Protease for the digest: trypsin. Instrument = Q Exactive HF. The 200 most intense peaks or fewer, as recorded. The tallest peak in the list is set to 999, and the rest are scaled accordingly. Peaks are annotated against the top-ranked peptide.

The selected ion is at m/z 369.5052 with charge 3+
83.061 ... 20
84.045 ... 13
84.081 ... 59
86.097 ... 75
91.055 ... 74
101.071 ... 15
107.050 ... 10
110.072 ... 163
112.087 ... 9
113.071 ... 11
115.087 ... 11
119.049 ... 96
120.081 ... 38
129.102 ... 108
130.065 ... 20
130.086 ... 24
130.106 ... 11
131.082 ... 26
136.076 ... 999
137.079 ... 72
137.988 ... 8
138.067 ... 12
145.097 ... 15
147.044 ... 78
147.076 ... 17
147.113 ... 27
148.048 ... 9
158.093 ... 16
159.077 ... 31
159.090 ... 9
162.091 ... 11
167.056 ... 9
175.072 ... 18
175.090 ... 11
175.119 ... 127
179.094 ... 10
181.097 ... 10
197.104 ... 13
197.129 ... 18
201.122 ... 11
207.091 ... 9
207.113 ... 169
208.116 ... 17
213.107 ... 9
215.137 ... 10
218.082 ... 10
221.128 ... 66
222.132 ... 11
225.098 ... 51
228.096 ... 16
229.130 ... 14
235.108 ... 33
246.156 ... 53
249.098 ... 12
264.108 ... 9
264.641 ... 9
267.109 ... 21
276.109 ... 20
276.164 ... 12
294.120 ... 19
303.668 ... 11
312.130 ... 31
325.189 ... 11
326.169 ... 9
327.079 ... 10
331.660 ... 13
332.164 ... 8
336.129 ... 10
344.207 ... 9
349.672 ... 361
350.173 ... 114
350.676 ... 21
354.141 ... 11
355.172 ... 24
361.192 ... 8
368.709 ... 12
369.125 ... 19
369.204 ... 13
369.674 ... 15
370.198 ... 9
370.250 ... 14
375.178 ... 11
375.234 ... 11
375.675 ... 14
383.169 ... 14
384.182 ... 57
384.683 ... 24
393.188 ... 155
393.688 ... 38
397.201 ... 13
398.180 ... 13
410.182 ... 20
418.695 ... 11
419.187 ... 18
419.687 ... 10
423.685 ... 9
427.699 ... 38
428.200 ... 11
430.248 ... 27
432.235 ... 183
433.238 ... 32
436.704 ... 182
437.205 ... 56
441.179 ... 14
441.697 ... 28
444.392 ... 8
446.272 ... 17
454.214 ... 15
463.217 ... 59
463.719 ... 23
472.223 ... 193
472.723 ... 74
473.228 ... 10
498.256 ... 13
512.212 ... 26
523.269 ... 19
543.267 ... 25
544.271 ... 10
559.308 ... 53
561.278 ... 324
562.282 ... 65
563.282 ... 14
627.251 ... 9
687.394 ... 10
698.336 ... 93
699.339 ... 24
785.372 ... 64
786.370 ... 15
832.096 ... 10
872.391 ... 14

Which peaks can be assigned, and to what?
E-H2O immonium = 84.045 | H immonium = 110.072 | R-NH3 immonium = 112.087 | AS-CO internal = 131.082 | Y immonium = 136.076 | Y immonium isotope = 137.079 | SS-CO internal = 147.076 | y_1-NH3 = 158.093 | AS internal = 159.077 | W immonium = 159.090 | SS internal = 175.072 | y_1 = 175.119 | SH-CO internal = 197.104 | a_2 = 207.113 | a_2 isotope = 208.116 | SH internal = 225.098 | y_2-NH3 = 229.130 | b_2 = 235.108 | y_2 = 246.156 | HE-H2O internal = 249.098 | HE internal = 267.109 | SSH-H2O internal = 294.120 | SSH internal = 312.130 | SHE-H2O internal = 336.129 | y_5(2+) = 349.672 | y_5(2+) isotope = 350.173 | y_5(2+) 2nd isotope = 350.676 | SHE internal = 354.141 | ASSH internal = 383.169 | y_6-H2O(2+) = 384.182 | y_6-H2O(2+) isotope = 384.683 | y_6(2+) = 393.188 | y_6(2+) isotope = 393.688 | y_7-H2O(2+) = 427.699 | y_7-H2O(2+) isotope = 428.200 | y_3 = 432.235 | y_3 isotope = 433.238 | y_7(2+) = 436.704 | y_7(2+) isotope = 437.205 | y_8-H2O(2+) = 463.217 | y_8-H2O(2+) isotope = 463.719 | y_8(2+) = 472.223 | y_8(2+) isotope = 472.723 | y_8(2+) 2nd isotope = 473.228 | y_4-H2O = 543.267 | y_4-H2O isotope = 544.271 | y_4 = 561.278 | y_4 isotope = 562.282 | y_4 2nd isotope = 563.282 | y_5 = 698.336 | y_5 isotope = 699.339 | y_6 = 785.372 | y_6 isotope = 786.370

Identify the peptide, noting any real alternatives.
YASSHEWAR
Probability correct: 99%
Alternatives: nothing close

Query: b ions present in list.
b2.

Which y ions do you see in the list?
y1, y2, y3, y4, y5, y6, y7 and y8.